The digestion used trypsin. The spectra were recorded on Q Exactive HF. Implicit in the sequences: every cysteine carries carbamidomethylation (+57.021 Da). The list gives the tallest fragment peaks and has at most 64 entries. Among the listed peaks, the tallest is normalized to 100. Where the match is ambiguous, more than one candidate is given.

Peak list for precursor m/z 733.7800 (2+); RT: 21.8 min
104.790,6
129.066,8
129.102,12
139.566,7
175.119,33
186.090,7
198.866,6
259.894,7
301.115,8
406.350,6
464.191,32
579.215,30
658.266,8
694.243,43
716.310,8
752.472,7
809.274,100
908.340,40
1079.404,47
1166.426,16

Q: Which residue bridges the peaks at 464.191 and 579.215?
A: With a residue mass of 115.027, aspartate (D) matches the gap of 115.024.

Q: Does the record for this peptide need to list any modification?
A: No reportable modification.

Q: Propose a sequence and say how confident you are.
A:
- AGGDSGNVDDDCER | 99%

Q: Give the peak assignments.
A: 129.066 is b(2); 175.119 is y(1); 186.090 is b(3); 301.115 is b(4); 464.191 is y(3); 579.215 is y(4); 658.266 is b(8); 694.243 is y(5); 809.274 is y(6); 908.340 is y(7); 1079.404 is y(9); 1166.426 is y(10)

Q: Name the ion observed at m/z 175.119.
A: That peak, m/z 175.119, is y(1): the last residue (R), charge 1+.

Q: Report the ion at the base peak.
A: m/z 809.274 is due to y(6), that is, the last 6 residues (DDDCER), charge 1+.

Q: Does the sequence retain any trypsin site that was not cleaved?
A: Count: 0.